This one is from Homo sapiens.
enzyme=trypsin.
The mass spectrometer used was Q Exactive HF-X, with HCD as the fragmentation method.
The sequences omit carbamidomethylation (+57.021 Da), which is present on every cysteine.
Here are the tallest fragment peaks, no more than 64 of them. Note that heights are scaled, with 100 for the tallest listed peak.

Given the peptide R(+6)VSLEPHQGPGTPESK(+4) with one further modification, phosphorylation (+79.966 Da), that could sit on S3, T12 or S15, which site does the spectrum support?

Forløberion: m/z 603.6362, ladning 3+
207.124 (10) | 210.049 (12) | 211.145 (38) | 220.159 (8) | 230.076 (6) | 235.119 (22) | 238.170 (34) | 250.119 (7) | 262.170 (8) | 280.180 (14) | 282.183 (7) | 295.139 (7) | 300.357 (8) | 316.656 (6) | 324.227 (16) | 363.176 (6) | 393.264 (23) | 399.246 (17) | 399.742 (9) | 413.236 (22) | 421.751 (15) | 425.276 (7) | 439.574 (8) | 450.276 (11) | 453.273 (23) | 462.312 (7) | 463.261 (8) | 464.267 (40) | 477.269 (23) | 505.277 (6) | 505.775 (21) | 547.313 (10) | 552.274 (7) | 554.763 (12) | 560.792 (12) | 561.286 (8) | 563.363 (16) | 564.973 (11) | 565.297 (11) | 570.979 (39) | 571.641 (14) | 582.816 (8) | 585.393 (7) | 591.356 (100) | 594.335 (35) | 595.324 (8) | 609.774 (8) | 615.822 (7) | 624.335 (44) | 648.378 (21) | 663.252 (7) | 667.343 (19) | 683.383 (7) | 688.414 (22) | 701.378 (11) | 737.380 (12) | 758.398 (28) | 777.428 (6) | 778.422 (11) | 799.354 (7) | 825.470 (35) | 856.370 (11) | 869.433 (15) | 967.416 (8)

The modified residue is T12: R(+6)VSLEPHQGPGT(ph)PESK(+4). Evidence: y2 at 238.170 and y4 at 464.267. Fits T12. Does not fit S15. Fits T12, not S3: b8++ at 477.269, b5 at 591.356 and b7 at 825.470.

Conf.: 0.99
Ions assigned: b5 591.36, b12-H3PO4++ 624.34, y4 464.27, prec-H3PO4+++ 570.98, b7 825.47, y2 238.17, y8-H3PO4 758.40, b8++ 477.27, internal PH 235.12, b7++ 413.24, b6 688.41, b9++ 505.78, a5 563.36, y11-H3PO4++ 560.79, b14-H3PO4++ 737.38, y8 856.37, y7-H3PO4 701.38, y5-H3PO4 547.31, internal PH-CO 207.12, y11++ 609.77, y2-H2O 220.16, b11++ 582.82, y9-NH3 967.42, b4 462.31, y7 799.35, internal PHQ 363.18